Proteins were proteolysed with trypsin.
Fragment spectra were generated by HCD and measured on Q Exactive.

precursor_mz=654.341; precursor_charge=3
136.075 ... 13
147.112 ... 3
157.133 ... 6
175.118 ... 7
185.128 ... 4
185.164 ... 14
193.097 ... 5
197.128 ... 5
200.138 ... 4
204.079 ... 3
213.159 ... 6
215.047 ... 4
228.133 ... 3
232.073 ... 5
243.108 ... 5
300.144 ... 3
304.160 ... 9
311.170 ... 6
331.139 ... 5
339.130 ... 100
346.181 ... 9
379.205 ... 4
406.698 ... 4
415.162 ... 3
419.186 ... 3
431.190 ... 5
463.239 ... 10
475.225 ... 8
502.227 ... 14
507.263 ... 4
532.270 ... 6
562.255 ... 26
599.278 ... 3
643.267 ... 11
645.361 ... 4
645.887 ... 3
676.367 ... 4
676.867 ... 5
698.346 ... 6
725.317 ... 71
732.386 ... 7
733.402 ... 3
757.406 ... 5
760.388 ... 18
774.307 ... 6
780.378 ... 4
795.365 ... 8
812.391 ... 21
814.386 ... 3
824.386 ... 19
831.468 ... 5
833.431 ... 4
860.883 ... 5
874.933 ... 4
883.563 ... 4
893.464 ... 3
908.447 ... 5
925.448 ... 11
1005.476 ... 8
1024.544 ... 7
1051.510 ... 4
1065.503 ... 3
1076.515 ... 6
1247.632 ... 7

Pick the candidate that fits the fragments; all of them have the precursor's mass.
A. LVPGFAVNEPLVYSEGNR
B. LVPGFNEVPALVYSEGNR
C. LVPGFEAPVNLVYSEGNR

Answer: C
Series b and y, matched ions: 9 for A, 9 for B and 11 for C.

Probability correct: 0.99
Fragment ions: 175.118 is y1; 346.181 is y3; 475.225 is y4; 562.255 is y5; 725.317 is y6; 824.386 is y7; 1051.510 is y9; 1247.632 is y11; 874.933 is y16++; 213.159 is b2; 1024.544 is b10; 185.164 is a2; 311.170 is internal PVN; 431.190 is internal PGFE; 502.227 is internal PGFEA; 599.278 is internal PGFEAP; 136.075 is Imm-Y